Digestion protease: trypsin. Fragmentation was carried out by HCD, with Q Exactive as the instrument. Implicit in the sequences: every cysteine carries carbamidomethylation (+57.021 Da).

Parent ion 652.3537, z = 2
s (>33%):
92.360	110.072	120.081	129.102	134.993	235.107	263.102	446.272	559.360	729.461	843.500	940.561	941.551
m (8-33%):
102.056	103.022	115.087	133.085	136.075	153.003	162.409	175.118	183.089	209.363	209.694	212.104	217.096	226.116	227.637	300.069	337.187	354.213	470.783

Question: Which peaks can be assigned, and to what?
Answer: 175.118: y1 | 446.272: y4 | 559.360: y5 | 729.461: y7 | 843.500: y8 | 940.561: y9 | 470.783: y9(2+) | 263.102: b2 | 235.107: a2 | 212.104: int. PN | 120.081: Imm-F

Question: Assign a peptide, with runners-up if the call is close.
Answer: DFTPNGLLASIR [99%]

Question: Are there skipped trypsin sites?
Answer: No missed cleavages.

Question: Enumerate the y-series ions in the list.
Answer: y1, y4, y5, y7, y8 and y9.

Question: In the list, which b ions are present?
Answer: b2.

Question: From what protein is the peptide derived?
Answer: ATP synthase subunit f, mitochondrial (ATPK, C0H7D0), residues 93 to 104 (shared; other genes: 3).